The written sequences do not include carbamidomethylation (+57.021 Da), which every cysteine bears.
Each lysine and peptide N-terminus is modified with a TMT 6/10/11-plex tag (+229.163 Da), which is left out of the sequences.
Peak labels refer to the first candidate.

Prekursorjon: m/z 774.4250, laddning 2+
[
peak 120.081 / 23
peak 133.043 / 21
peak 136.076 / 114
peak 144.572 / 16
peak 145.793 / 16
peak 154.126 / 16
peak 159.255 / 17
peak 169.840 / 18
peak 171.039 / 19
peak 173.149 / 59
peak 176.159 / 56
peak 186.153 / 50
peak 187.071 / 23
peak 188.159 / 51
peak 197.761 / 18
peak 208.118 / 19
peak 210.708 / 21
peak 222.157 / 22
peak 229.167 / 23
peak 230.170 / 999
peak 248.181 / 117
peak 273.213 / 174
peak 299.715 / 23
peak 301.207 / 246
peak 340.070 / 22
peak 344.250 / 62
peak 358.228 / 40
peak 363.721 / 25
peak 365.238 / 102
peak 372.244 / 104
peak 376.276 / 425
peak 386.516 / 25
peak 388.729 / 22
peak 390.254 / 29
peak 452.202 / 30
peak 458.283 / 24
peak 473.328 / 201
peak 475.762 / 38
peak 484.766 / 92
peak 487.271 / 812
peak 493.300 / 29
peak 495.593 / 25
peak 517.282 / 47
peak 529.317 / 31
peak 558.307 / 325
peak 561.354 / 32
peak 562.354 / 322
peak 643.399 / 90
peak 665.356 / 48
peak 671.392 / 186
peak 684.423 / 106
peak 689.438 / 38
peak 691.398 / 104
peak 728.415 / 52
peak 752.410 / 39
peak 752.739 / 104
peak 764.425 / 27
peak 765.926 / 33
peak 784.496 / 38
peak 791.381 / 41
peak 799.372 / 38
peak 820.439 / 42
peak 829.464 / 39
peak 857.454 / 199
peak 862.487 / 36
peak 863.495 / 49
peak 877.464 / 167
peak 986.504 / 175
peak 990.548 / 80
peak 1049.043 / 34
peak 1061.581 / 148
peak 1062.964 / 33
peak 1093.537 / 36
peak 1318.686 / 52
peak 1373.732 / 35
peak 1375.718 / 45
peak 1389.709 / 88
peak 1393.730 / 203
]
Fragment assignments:
  376.28 y1
  562.35 y2
  691.40 y3
  820.44 y4
  877.46 y5
  990.55 y6
  1061.58 y7
  301.21 b1
  372.24 b2
  487.27 b3
  558.31 b4
  671.39 b5
  728.42 b6
  857.45 b7
  986.50 b8
  273.21 a1
  344.25 a2
  643.40 a5
  829.46 a7
  187.07 int(AD)
  230.17 whole tag
Call: AADALGEEWK
How sure: almost certain, 99%
Modified residues: only the fixed ones
Theoretical neutral mass: 1546.8397 Da
Precursor mass error: -2.7 ppm
Protein match: Small ribosomal subunit protein eS6 (RPS6, P62753)
Protein positions: 37-46
Protein's organism: Homo sapiens
Measured neutral mass: 1546.835 Da
Order not shown by the fragments: none

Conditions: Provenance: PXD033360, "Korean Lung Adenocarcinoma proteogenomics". Organism(s): Homo sapiens. Proteolytic enzyme: trypsin. MS instrument: Q Exactive | fragmentation: HCD.